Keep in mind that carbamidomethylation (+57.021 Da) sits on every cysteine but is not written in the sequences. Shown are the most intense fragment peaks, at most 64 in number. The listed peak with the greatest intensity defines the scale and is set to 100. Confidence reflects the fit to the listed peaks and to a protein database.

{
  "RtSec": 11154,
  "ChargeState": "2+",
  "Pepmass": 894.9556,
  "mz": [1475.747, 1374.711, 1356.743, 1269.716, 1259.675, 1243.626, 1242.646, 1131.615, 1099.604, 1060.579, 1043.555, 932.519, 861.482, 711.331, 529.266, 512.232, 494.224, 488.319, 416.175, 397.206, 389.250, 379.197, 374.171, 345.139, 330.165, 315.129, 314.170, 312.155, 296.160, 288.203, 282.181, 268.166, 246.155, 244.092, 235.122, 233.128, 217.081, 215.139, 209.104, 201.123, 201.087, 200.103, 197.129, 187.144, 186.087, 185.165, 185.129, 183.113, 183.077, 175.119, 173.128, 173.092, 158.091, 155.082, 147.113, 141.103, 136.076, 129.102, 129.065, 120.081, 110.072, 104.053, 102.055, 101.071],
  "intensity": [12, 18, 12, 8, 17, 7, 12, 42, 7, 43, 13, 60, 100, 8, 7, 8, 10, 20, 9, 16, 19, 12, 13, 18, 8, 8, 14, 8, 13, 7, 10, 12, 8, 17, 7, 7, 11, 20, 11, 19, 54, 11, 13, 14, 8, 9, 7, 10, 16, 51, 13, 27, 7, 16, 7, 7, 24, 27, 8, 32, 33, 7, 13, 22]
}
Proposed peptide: EALTDQAQAPFEVTLR, 99%
Modified residues: none | Mass error: -4.9 ppm | Backbone bonds with an ion: 12 of 15 | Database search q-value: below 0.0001 | Protein's organism: Bordetella bronchiseptica
Fragment ions:
861.482 → y7
932.519 → y8
201.087 → b2
175.119 → y1
1060.579 → y9
1131.615 → y10
120.081 → imm F
173.092 → a2
101.071 → imm Q
215.139 → internal LT
488.319 → y4
389.250 → y3
201.123 → internal VT
1374.711 → y12
345.139 → internal TDQ
244.092 → internal DQ
1259.675 → y11
183.077 → b2-H2O
397.206 → b4-H2O
187.144 → internal LT-CO
314.170 → b3
374.171 → internal PFE
1043.555 → y9-NH3
102.055 → a1
197.129 → internal LT-H2O
173.128 → internal VT-CO
296.160 → b3-H2O
1475.747 → y13
1242.646 → y11-NH3
217.081 → internal TD
200.103 → internal QA
183.113 → internal VT-H2O
416.175 → internal TDQA
312.155 → internal LTD-H2O
315.129 → internal DQA
512.232 → b5-H2O
711.331 → b7-H2O
330.165 → internal LTD
158.091 → y1-NH3
288.203 → y2
185.129 → internal AL

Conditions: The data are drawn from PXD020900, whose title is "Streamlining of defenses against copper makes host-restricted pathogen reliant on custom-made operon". Sample origin: Bordetella bronchiseptica. Digestion protease: trypsin. Instrument: Q Exactive.